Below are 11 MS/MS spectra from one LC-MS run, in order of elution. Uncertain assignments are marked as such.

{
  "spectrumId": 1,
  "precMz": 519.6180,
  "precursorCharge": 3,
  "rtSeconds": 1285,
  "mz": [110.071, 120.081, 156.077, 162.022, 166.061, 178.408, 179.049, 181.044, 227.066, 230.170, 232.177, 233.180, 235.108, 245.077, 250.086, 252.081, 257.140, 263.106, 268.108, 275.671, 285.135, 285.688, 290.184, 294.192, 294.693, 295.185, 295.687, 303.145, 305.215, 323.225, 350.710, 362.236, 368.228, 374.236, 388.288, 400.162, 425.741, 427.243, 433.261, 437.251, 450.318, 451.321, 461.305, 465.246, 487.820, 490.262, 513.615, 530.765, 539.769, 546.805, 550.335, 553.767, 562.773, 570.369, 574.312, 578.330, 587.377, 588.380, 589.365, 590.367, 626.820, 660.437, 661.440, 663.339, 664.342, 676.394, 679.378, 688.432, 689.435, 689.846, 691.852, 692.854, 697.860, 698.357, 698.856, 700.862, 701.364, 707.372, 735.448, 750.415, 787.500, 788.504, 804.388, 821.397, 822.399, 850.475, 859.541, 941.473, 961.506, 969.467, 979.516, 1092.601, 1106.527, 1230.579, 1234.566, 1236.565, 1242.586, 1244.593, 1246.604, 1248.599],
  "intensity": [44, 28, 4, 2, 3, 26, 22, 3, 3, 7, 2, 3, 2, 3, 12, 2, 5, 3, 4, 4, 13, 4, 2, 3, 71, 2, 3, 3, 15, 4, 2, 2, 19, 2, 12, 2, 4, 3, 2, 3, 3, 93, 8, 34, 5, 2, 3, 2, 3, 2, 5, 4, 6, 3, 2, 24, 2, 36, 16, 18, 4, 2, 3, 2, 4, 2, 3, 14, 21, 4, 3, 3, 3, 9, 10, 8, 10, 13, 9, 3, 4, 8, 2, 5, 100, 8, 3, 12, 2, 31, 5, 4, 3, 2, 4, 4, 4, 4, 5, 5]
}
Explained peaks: 110.07 is immonium H | 120.08 is immonium F | 227.07 is int. ED-H2O | 245.08 is int. ED | 257.14 is int. FH-CO | 285.14 is int. FH | 294.69 is y2^2 | 305.22 is whole tag | 368.23 is y3^2 | 400.16 is int. DFH | 425.74 is y4^2 | 437.25 is a1 | 451.32 is y1 | 465.25 is b1 | 490.26 is y5^2 | 513.62 is parent-H2O^3 | 546.81 is y6^2 | 550.34 is a2 | 553.77 is b6^2 | 570.37 is y2-H2O | 578.33 is b2 | 588.38 is y2 | 679.38 is a3 | 707.37 is b3 | 735.45 is y3 | 804.39 is b4-H2O | 822.40 is b4 | 850.48 is y4 | 941.47 is a5 | 961.51 is y5-H2O | 969.47 is b5 | 979.52 is y5 | 1092.60 is y6 | 1106.53 is b6
Leading candidate: (+304.21)-C(+57.02)IEDFHK(+304.21) (confidence 0.99)
Modified residues: a TMTpro tag on the N-terminus, carbamidomethylation on C1 and a TMTpro tag on K7
Formula: C57[13C]14H111N13[15N]4O19S
Matched intensity: 63%
Protein's organism: Homo sapiens
Order taken from the database: none

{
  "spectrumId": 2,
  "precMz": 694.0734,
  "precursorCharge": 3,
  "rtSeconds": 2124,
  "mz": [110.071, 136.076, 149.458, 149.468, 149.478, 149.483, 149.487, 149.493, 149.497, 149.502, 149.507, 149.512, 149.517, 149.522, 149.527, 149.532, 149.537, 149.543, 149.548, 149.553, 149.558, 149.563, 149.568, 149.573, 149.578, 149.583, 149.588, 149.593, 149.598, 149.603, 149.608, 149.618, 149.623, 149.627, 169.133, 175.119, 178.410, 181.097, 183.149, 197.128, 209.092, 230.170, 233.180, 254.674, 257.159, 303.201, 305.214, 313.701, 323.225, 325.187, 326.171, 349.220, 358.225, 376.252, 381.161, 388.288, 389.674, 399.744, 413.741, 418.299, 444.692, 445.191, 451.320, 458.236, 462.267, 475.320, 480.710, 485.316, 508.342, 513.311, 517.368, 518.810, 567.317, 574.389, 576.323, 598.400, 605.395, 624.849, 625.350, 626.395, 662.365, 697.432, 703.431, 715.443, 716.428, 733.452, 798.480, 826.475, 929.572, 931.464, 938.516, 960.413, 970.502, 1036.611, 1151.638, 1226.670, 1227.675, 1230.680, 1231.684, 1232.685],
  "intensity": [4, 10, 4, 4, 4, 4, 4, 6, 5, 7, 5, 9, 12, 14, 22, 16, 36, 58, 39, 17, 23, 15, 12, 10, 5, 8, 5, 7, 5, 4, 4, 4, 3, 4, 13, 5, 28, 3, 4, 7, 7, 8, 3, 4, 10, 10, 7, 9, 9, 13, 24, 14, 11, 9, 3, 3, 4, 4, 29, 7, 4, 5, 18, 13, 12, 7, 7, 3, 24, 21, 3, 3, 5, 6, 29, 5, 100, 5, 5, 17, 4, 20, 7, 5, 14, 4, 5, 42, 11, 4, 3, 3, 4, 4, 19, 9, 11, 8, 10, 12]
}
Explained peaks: 110.07 is immonium H | 169.13 is int. PV-CO | 197.13 is int. PV | 254.67 is y2^2 | 257.16 is b2^2 | 303.20 is y3^2 | 305.21 is whole tag | 313.70 is b3^2 | 325.19 is int. PVQ | 326.17 is int. PLD | 349.22 is b4^2 | 376.25 is b1 | 413.74 is b5^2 | 451.32 is y1 | 462.27 is b6^2 | 485.32 is a2 | 508.34 is y2 | 513.31 is b2 | 518.81 is b7^2 | 567.32 is b8-H2O^2 | 576.32 is b8^2 | 598.40 is a3 | 605.40 is y3 | 624.85 is b9^2 | 625.35 is b9^2 iso1 | 626.40 is b3 | 697.43 is b4 | 715.44 is y4-H2O | 716.43 is y4-NH3 | 733.45 is y4 | 798.48 is a5 | 826.48 is b5 | 929.57 is y6 | 1036.61 is b7 | 1151.64 is b8 | 1230.68 is b9-H2O | 1231.68 is b9-H2O iso1 | 1232.69 is b9-H2O iso2
Leading candidate: (+304.21)-AHLAEPLDPVQPGK(+304.21) (confidence 0.99)
Modified residues: a TMTpro tag on the N-terminus and a TMTpro tag on K14
Formula: C82[13C]14H156N20[15N]4O26
Matched intensity: 49%
Protein's organism: Homo sapiens
Order taken from the database: none

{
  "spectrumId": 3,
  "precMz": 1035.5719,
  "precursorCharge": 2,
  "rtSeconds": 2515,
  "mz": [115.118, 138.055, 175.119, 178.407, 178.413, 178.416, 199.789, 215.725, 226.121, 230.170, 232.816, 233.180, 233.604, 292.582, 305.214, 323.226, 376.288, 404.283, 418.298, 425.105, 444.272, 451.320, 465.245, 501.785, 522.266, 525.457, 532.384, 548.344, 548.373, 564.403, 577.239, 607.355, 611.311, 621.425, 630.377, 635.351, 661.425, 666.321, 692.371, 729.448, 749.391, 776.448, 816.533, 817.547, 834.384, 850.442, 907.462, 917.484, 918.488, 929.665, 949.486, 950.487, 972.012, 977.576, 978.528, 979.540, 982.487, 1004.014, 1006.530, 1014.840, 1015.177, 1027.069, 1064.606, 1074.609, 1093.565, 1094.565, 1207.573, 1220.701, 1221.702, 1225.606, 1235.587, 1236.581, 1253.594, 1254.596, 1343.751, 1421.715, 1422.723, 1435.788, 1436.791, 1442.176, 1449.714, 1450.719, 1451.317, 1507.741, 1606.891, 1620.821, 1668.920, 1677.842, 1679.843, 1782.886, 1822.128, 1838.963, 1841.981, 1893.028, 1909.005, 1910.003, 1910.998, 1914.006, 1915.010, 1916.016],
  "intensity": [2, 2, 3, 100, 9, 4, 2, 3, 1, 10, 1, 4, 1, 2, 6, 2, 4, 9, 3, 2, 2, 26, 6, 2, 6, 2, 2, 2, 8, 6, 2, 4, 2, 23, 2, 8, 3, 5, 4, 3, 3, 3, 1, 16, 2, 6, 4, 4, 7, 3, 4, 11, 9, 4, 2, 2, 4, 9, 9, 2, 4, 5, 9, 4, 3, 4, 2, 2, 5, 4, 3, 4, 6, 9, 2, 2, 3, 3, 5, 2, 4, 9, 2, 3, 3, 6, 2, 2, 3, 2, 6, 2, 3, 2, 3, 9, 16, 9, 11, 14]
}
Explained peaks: 305.21 is whole tag | 451.32 is y1 | 465.25 is b1 | 522.27 is b2 | 564.40 is y2 | 607.36 is a3 | 621.43 is y3 | 635.35 is b3 | 692.37 is b4 | 749.39 is b5 | 817.55 is y5 | 850.44 is b6 | 907.46 is b7 | 977.58 is y6 | 1006.53 is b8 | 1064.61 is y7 | 1093.57 is b9 | 1220.70 is y9 | 1225.61 is a10 | 1235.59 is b10-H2O | 1236.58 is b10-H2O iso1 | 1253.59 is b10 | 1254.60 is b10 iso1 | 1421.72 is a12 | 1422.72 is a12 iso1 | 1435.79 is y12 | 1449.71 is b12
Leading candidate: (+304.21)-C(+57.02)GLGGTGVSC(+57.02)PVGIK(+304.21) (confidence 0.99)
Modified residues: a TMTpro tag on the N-terminus, carbamidomethylation on C1, carbamidomethylation on C10 and a TMTpro tag on K15
Formula: C76[13C]14H154N20[15N]4O26S2
Matched intensity: 31%
Protein's organism: Homo sapiens
Order taken from the database: P11-V12

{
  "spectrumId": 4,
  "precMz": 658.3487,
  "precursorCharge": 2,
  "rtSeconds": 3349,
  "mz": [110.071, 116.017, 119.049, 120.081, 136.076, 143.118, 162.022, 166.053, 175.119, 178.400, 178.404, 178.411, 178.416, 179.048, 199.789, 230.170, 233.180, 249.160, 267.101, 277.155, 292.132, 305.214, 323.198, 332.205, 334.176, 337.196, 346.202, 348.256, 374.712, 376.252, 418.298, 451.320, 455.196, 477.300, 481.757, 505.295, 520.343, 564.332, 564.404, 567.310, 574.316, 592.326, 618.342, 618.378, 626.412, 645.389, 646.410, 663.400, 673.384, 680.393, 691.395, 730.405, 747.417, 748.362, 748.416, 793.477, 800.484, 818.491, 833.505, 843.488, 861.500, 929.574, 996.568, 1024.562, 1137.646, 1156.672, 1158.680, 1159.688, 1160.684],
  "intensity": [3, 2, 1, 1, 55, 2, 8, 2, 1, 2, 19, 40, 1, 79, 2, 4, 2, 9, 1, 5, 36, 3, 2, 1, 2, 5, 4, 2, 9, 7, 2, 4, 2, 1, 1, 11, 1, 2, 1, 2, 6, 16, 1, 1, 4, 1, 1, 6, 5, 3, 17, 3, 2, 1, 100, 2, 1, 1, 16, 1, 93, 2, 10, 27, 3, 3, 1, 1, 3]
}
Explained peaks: 136.08 is immonium Y | 179.05 is y1 | 249.16 is int. LY-CO | 277.16 is int. LY | 292.13 is y2 | 305.21 is whole tag | 334.18 is int. GLY | 348.26 is a1 | 376.25 is b1 | 455.20 is y3 | 477.30 is a2 | 505.30 is b2 | 564.33 is a3 | 574.32 is b3-H2O | 592.33 is b3 | 663.40 is a4 | 673.38 is b4-H2O | 691.40 is b4 | 730.41 is b5-H2O | 748.42 is b5 | 833.51 is a6 | 843.49 is b6-H2O | 861.50 is b6 | 996.57 is a7 | 1024.56 is b7 | 1137.65 is b8
Leading candidate: (+304.21)-AESVGLYLC(+57.02) (confidence 0.99)
Modified residues: a TMTpro tag on the N-terminus and carbamidomethylation on C9
Formula: C52[13C]7H95N11[15N]2O18S
Matched intensity: 77%
Protein's organism: Homo sapiens
Order taken from the database: none

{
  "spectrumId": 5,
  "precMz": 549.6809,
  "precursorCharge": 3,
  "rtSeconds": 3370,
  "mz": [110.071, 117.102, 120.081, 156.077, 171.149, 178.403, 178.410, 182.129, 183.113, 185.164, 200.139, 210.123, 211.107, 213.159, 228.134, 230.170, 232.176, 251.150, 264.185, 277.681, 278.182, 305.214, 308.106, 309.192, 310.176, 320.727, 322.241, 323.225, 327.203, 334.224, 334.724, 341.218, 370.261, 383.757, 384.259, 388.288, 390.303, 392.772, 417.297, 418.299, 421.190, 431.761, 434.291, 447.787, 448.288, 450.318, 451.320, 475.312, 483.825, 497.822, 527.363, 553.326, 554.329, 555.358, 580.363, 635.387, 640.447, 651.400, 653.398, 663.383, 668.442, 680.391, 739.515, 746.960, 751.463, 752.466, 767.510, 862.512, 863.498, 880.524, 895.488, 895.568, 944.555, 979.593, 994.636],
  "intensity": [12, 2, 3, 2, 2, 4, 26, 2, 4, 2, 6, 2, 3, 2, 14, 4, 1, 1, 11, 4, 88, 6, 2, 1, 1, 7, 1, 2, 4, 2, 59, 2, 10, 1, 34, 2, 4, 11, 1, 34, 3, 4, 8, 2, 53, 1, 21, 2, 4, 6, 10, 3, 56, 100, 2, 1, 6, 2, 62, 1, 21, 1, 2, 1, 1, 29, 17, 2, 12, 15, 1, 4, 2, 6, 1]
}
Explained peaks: 110.07 is immonium H | 185.16 is int. IV-CO | 200.14 is int. VQ-CO | 213.16 is int. IV | 228.13 is int. VQ | 251.15 is int. HI | 278.18 is b2^2 | 305.21 is whole tag | 327.20 is y3^2 | 334.72 is b3^2 | 341.22 is int. IVQ | 384.26 is b4^2 | 390.30 is a1 | 418.30 is b1 | 434.29 is y1-NH3 | 448.29 is b5^2 | 451.32 is y1 | 497.82 is b6^2 | 527.36 is a2 | 554.33 is y2 | 555.36 is b2 | 635.39 is y3-H2O | 640.45 is a3 | 653.40 is y3 | 668.44 is b3 | 739.52 is a4 | 752.47 is y4 | 767.51 is b4 | 863.50 is y5-NH3 | 880.52 is y5 | 895.57 is b5 | 979.59 is y6 | 994.64 is b6
Leading candidate: (+304.21)-LHIVQVVCK(+304.21) (confidence 0.99)
Modified residues: a TMTpro tag on the N-terminus and a TMTpro tag on K9
Formula: C63[13C]14H133N15[15N]4O17S
Matched intensity: 83%
Protein's organism: Homo sapiens
Order taken from the database: none

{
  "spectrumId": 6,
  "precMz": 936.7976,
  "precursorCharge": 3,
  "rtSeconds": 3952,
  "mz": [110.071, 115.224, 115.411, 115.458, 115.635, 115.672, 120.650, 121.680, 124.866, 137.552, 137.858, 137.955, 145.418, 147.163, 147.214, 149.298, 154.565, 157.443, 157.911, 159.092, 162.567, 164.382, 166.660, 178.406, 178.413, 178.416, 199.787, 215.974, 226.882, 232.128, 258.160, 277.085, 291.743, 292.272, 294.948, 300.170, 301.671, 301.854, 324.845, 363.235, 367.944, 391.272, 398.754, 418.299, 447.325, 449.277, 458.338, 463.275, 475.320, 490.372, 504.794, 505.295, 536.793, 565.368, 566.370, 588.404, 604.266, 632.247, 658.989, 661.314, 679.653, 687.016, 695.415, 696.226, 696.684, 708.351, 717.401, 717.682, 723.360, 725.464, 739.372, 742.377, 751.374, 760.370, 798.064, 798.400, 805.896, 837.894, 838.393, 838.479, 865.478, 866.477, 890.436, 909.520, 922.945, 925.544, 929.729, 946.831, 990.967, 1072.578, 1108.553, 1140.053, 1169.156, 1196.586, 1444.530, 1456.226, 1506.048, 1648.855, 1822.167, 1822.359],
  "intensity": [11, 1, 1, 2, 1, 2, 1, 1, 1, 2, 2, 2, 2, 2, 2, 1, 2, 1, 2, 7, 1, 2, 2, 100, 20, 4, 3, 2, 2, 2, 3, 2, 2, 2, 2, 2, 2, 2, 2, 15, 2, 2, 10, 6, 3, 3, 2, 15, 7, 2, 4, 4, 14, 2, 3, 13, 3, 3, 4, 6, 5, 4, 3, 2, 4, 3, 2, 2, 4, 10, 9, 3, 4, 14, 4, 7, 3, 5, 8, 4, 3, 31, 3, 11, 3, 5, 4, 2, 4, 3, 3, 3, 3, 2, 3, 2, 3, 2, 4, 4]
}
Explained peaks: 110.07 is immonium H | 159.09 is immonium W | 232.13 is y2 | 363.24 is b4^2 | 398.75 is b5^2 | 447.33 is a2 | 463.28 is b6^2 | 475.32 is b2 | 536.79 is b7^2 | 588.40 is b3 | 725.46 is b4 | 837.89 is b12^2 | 838.39 is b12^2 iso1 | 925.54 is b6 | 1072.58 is b7
Leading candidate: (+304.21)-GILHAEM(+15.99)PC(+57.02)SEEPAHGLQLWVN (confidence 0.85)
Modified residues: a TMTpro tag on the N-terminus, oxidation on M7 and carbamidomethylation on C9
Formula: C117[13C]7H191N31[15N]2O37S2
Matched intensity: 24%
Protein's organism: Homo sapiens
Order taken from the database: G1-I2, P8-E12, P13-W20, V21-N22

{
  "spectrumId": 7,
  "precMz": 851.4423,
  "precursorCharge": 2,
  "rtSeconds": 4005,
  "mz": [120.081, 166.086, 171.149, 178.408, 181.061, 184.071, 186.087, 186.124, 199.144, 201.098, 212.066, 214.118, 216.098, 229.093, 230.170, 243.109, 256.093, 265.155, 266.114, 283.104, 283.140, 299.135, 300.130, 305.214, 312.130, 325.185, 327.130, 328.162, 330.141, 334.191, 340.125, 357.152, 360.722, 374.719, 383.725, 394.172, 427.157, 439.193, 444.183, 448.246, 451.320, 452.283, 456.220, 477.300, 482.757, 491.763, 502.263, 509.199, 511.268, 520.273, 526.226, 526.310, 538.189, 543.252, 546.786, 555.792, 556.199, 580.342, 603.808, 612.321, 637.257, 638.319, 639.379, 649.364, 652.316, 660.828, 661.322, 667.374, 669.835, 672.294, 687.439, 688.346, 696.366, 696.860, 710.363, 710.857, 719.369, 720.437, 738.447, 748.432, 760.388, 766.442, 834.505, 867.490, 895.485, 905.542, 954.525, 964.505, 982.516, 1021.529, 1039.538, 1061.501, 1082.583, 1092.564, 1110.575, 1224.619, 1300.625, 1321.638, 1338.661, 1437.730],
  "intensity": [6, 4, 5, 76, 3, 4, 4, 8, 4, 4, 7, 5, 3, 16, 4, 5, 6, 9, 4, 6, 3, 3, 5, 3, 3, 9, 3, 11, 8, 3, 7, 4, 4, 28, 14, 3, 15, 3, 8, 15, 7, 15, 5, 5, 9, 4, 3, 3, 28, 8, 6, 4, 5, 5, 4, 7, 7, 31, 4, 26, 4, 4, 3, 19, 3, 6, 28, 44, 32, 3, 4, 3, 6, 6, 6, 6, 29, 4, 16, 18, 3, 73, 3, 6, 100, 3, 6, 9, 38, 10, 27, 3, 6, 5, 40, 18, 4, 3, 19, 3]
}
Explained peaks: 120.08 is immonium F | 166.09 is y1 | 171.15 is int. VV-CO | 186.09 is int. AN | 186.12 is int. NV-CO | 199.14 is int. VV | 201.10 is int. NN-CO | 214.12 is int. NV | 216.10 is int. QS | 229.09 is int. NN | 243.11 is int. GAN | 265.16 is y2 | 300.13 is int. ANN | 305.21 is whole tag | 328.16 is int. NNV | 330.14 is int. SGAN | 357.15 is int. GANN | 452.28 is b1 | 580.34 is b2 | 639.38 is a3 | 649.36 is b3-H2O | 667.37 is b3 | 738.45 is a4 | 748.43 is b4-H2O | 766.44 is b4 | 867.49 is a5 | 895.49 is b5 | 954.53 is a6 | 964.51 is b6-H2O | 982.52 is b6 | 1021.53 is b7-H2O | 1039.54 is b7 | 1082.58 is a8 | 1092.56 is b8-H2O | 1110.58 is b8 | 1224.62 is b9 | 1321.64 is b10-NH3 | 1338.66 is b10 | 1437.73 is b11
Leading candidate: (+304.21)-FQSVESGANNVVF (confidence 0.99)
Modified residues: a TMTpro tag on the N-terminus
Formula: C70[13C]7H117N17[15N]2O24
Matched intensity: 54%
Protein's organism: Homo sapiens
Order taken from the database: none

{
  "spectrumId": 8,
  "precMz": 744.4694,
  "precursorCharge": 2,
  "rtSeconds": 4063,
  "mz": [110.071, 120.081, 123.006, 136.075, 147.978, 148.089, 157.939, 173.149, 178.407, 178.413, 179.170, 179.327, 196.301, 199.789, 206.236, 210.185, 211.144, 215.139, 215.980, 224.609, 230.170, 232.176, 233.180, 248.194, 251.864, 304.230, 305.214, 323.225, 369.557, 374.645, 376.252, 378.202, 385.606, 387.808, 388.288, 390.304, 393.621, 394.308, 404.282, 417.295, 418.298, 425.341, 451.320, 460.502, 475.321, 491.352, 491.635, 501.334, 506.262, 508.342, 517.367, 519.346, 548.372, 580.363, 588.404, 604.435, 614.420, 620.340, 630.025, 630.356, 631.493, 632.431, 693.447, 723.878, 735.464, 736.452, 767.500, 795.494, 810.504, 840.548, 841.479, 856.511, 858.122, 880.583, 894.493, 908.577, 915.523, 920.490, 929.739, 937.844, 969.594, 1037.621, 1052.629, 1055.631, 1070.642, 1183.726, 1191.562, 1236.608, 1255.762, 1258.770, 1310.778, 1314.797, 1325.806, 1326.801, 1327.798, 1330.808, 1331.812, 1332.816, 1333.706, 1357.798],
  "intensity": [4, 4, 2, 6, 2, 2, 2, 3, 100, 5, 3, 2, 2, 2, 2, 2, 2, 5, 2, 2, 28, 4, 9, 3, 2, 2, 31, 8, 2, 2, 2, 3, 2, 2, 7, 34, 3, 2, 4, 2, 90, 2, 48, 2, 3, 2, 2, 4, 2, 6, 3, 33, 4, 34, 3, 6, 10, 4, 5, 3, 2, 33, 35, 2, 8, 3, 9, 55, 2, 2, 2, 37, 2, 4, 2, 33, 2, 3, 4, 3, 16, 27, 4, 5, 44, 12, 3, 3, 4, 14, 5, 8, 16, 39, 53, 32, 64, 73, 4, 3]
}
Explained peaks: 136.08 is immonium Y | 215.14 is int. TL | 305.21 is whole tag | 378.20 is int. TLY | 390.30 is a1 | 418.30 is b1 | 451.32 is y1 | 491.35 is a2 | 501.33 is b2-H2O | 519.35 is b2 | 580.36 is y2 | 604.44 is a3 | 614.42 is b3-H2O | 632.43 is b3 | 693.45 is y3 | 735.46 is parent-H2O^2 | 767.50 is a4 | 795.49 is b4 | 856.51 is y4 | 880.58 is a5 | 908.58 is b5 | 969.59 is y5 | 1037.62 is b6 | 1052.63 is y6-H2O | 1070.64 is y6
Leading candidate: (+304.21)-ITLYLEK(+304.21) (confidence 0.99)
Modified residues: a TMTpro tag on the N-terminus and a TMTpro tag on K7
Formula: C58[13C]14H120N10[15N]4O18
Matched intensity: 49%
Order taken from the database: none

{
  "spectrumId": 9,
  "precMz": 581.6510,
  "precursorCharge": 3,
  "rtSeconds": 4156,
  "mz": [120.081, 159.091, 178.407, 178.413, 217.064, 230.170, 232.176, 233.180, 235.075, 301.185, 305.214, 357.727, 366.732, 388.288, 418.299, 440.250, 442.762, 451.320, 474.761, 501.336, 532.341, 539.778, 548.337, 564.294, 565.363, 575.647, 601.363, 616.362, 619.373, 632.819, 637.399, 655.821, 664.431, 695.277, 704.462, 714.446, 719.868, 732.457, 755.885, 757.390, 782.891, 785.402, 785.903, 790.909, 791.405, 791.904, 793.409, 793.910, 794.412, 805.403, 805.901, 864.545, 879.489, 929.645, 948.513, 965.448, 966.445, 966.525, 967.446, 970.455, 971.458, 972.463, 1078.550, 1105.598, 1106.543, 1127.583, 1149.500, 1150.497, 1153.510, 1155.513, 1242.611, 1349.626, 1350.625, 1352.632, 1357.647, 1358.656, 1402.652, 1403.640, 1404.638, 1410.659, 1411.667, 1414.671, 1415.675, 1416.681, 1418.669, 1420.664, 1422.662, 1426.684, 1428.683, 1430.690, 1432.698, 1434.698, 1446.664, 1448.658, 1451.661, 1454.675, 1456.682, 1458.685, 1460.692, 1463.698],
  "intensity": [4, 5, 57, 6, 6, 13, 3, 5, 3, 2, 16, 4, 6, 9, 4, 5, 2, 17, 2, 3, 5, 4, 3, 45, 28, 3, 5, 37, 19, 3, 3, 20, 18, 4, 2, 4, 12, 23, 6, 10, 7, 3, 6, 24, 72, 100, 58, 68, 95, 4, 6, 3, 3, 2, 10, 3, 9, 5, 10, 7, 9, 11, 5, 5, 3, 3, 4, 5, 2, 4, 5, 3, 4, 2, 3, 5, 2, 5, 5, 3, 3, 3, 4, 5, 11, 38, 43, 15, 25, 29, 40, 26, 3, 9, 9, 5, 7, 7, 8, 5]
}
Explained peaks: nothing assigned
Leading candidate: unknown

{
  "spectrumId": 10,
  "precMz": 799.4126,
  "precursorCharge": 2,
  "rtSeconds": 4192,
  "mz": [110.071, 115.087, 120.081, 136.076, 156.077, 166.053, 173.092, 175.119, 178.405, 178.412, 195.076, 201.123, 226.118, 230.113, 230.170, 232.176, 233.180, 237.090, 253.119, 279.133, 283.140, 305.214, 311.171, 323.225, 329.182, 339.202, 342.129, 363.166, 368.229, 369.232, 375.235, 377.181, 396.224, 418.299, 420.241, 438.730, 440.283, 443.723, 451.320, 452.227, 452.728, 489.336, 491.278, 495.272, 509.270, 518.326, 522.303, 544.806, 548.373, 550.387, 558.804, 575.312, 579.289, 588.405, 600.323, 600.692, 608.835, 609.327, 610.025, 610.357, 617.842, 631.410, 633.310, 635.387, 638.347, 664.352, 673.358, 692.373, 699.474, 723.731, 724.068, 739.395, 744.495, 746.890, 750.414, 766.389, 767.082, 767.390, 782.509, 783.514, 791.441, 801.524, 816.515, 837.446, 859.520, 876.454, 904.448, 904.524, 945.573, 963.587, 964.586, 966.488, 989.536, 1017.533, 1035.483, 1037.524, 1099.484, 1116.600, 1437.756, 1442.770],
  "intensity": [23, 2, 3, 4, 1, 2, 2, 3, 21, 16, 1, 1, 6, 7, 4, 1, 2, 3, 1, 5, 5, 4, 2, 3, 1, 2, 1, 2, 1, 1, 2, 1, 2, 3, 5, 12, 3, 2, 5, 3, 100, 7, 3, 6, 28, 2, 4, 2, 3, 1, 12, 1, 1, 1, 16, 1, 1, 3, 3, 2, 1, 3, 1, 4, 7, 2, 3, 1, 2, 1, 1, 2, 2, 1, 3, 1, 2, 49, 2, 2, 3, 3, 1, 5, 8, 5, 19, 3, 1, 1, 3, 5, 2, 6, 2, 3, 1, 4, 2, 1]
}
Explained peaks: 110.07 is immonium H | 120.08 is immonium F | 201.12 is int. VT | 230.11 is int. TQ | 253.12 is y2 | 305.21 is whole tag | 311.17 is int. VTQ-H2O | 329.18 is int. VTQ | 363.17 is y3-H2O | 377.18 is int. TQF | 420.24 is b1 | 443.72 is b5-H2O^2 | 452.73 is b5^2 | 491.28 is b2 | 509.27 is b6^2 | 558.80 is b7^2 | 600.32 is b8-H2O^2 | 609.33 is b8^2 | 610.36 is a3 | 638.35 is b3 | 664.35 is b9-H2O^2 | 673.36 is b9^2 | 739.40 is a4 | 746.89 is b10^2 | 767.39 is b4 | 876.45 is a5 | 904.45 is b5 | 989.54 is a6 | 1017.53 is b6 | 1116.60 is b7
Leading candidate: (+304.21)-DAFEHIVTQFS (confidence 0.99)
Modified residues: a TMTpro tag on the N-terminus
Formula: C67[13C]7H109N15[15N]2O22
Matched intensity: 59%
Protein's organism: Homo sapiens
Order taken from the database: none

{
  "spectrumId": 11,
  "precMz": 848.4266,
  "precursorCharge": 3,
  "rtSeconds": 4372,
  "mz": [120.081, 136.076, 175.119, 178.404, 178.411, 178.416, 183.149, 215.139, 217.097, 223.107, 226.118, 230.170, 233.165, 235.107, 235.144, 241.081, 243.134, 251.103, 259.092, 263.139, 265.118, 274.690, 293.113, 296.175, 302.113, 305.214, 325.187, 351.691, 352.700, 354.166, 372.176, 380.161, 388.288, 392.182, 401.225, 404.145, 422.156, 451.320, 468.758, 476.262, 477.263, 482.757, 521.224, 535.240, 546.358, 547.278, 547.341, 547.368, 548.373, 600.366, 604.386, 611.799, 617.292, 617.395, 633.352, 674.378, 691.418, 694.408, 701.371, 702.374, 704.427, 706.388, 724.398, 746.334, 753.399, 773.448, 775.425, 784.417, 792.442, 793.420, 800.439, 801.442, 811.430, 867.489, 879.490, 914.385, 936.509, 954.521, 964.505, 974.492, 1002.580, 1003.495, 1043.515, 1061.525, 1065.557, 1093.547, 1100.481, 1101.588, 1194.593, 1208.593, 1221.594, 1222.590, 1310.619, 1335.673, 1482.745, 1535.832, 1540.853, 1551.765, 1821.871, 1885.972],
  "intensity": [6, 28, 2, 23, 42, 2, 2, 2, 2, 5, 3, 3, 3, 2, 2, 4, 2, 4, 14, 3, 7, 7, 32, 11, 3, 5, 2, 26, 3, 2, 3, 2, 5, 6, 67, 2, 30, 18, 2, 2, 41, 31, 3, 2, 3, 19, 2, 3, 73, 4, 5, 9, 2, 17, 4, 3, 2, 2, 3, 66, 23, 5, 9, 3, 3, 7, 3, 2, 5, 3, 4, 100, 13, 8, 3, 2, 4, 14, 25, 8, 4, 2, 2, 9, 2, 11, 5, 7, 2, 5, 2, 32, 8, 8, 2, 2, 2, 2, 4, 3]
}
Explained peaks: 120.08 is immonium F | 136.08 is immonium Y | 305.21 is whole tag | 325.19 is int. PQV | 354.17 is int. EEL-H2O | 372.18 is int. EEL | 392.18 is int. VYE | 404.15 is int. YEE-H2O | 422.16 is int. YEE | 451.32 is y1 | 477.26 is b2 | 521.22 is int. VYEE | 535.24 is int. YEEL | 546.36 is y2-H2O | 547.34 is y2-NH3 | 617.29 is int. PQVYE | 674.38 is a4 | 702.37 is b4 | 706.39 is y3-H2O | 724.40 is y3 | 746.33 is int. PQVYEE | 773.45 is a5 | 784.42 is b5-NH3 | 793.42 is y4-H2O | 801.44 is b5 | 811.43 is y4 | 936.51 is a6 | 964.51 is b6 | 974.49 is y5 | 1043.52 is y6-H2O | 1061.53 is y6 | 1065.56 is a7 | 1093.55 is b7 | 1194.59 is a8 | 1208.59 is y7 | 1222.59 is b8 | 1335.67 is b9 | 1482.75 is b10 | 1551.77 is b11-H2O
Leading candidate: (+304.21)-GDPQVYEELFSYSC(+57.02)P(+15.99)K(+304.21) (confidence 0.75)

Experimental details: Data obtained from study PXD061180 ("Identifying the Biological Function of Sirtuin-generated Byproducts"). Biological source: Homo sapiens. Conditions of this sample: strain: HCT116; material: cell lysate; extract: soluble fraction after 48-58 °C heat gradient; multiplexed treatments: water control, O-acetyl-ADP-ribose, ADP-ribose, nicotinamide, NAD, AMP (1 mM each). Proteins were cut into peptides with trypsin. Instrument: Orbitrap Fusion Lumos, HCD.